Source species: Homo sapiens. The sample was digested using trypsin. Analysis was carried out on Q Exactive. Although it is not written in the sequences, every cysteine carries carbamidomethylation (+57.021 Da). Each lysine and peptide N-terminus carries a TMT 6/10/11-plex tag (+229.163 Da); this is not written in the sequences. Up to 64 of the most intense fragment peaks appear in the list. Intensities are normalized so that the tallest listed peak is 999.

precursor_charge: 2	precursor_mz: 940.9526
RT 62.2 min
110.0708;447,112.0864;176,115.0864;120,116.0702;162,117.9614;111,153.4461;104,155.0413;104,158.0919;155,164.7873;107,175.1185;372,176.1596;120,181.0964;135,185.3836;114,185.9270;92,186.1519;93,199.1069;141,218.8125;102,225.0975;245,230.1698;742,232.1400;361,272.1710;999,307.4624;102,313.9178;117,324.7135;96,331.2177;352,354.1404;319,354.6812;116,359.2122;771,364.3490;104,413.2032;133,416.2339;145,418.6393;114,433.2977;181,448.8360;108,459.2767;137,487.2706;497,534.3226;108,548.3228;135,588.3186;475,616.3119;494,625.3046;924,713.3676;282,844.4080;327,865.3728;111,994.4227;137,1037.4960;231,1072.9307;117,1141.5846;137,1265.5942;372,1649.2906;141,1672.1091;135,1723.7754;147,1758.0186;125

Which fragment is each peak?
175.1185 (y1) | 272.1710 (y2) | 625.3046 (y5) | 1037.4960 (y9) | 1265.5942 (y11) | 359.2122 (b1) | 487.2706 (b2) | 616.3119 (b3) | 713.3676 (b4) | 844.4080 (b5) | 1141.5846 (b8) | 158.0919 (y1-NH3) | 331.2177 (a1) | 459.2767 (a2) | 588.3186 (a3) | 181.0964 (internal PT-H2O) | 199.1069 (internal PT) | 225.0975 (internal SH) | 354.1404 (internal SHE) | 413.2032 (internal PTVD) | 110.0708 (imm. H) | 112.0864 (imm. R-NH3) | 230.1698 (whole tag)

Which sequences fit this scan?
{"EQEPMPTVDSHEPR": 0.99}

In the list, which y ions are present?
y1, y2, y5, y9 and y11.

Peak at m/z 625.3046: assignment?
You are looking at y5 at m/z 625.3046, which corresponds to the last 5 residues (SHEPR), charge 1+.